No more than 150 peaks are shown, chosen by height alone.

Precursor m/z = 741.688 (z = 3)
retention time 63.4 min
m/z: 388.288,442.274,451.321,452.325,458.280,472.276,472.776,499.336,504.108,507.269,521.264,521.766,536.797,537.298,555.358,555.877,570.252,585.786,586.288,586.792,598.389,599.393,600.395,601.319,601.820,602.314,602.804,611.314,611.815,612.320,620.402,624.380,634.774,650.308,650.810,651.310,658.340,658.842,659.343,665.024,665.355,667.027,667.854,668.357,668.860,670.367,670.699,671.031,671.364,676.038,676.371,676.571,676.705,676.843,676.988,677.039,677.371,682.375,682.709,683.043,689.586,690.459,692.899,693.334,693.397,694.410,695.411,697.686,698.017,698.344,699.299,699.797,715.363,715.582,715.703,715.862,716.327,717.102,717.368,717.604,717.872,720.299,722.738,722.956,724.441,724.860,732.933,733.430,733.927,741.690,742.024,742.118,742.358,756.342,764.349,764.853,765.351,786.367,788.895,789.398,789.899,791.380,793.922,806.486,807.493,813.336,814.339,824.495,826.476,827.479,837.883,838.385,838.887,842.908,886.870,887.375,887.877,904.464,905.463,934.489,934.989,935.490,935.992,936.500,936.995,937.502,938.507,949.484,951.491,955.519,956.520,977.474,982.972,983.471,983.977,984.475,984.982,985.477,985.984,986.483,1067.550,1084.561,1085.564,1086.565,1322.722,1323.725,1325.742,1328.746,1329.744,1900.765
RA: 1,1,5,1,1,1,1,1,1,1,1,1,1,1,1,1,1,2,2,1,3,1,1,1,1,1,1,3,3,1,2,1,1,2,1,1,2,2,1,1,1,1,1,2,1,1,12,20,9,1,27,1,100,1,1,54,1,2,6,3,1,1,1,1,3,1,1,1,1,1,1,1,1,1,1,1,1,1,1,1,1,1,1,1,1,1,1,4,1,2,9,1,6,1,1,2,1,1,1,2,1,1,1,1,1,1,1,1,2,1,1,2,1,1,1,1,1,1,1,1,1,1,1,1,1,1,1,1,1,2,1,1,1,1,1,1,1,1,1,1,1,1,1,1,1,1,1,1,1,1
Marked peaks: 451.321 is y1 | 598.389 is y2 | 826.476 is y4 | 955.519 is y5 | 1084.561 is y6 | 611.314 is y7(2+) | 667.854 is y8(2+) | 442.274 is b1 | 555.358 is b2 | 570.252 is b6(2+) | 634.774 is b7(2+) | 699.299 is b8(2+) | 813.336 is b10(2+) | 886.870 is b11(2+) | 937.502 is y5-H2O | 602.314 is y7-H2O(2+) | 602.804 is y7-NH3(2+) | 624.380 is b3-H3PO4 | 791.380 is b4-H3PO4 | 904.464 is b5-H3PO4 | 521.264 is b6-H3PO4(2+) | 585.786 is b7-H3PO4(2+) | 650.308 is b8-H3PO4(2+) | 764.349 is b10-H3PO4(2+) | 837.883 is b11-H3PO4(2+) | 741.690 is precursor(3+) | 452.325 is y1 M+1 | 521.766 is b6-H3PO4(2+) M+1 | 586.288 is b7-H3PO4(2+) M+1 | 586.792 is b7-H3PO4(2+) M+2 | 599.393 is y2 M+1 | 600.395 is y2 M+2 | 611.815 is y7(2+) M+1 | 612.320 is y7(2+) M+2 | 650.810 is b8-H3PO4(2+) M+1 | 651.310 is b8-H3PO4(2+) M+2 | 699.797 is b8(2+) M+1 | 827.479 is y4 M+1 | 887.375 is b11(2+) M+1 | 887.877 is b11(2+) M+2 | 905.463 is b5-H3PO4 M+1 | 938.507 is y5-H2O M+1 | 956.520 is y5 M+1 | 1085.564 is y6 M+1 | 1086.565 is y6 M+2
Suggested sequence: [TMTpro]-HIS[Phospho]S[Phospho]IHEENNFK[TMTpro] (high)
Cleavages seen: 9 of 11 | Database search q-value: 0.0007 | From protein: Coronin (PF3D7_1251200, Q8I4S2) | Location: 568-579 | Precursor neutral mass: 2222.042 Da | Order taken from the database: none

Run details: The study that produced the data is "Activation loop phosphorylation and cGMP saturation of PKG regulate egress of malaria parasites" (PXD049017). In terms of species, the sample is from Plasmodium falciparum 3D7. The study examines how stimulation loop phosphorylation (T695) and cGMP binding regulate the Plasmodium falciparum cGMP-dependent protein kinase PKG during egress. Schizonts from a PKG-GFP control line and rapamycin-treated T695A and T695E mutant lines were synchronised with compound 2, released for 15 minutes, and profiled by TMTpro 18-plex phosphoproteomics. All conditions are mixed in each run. Sample conditions: strain: 3D7; material: schizonts; treatment: compound 2 for 2 h then washout for 15 min; extract: phosphopeptides (SMOAC TiO2 and Fe-NTA), high pH reversed-phase fraction; tmt mix: PKG-GFP control, pkg T695A and pkg T695E lines (rapamycin treated), 3 biological x 2 technical replicates; fraction: 4. The proteins were cleaved with trypsin. Acquisition details: instrument Orbitrap Eclipse, fragmentation CID.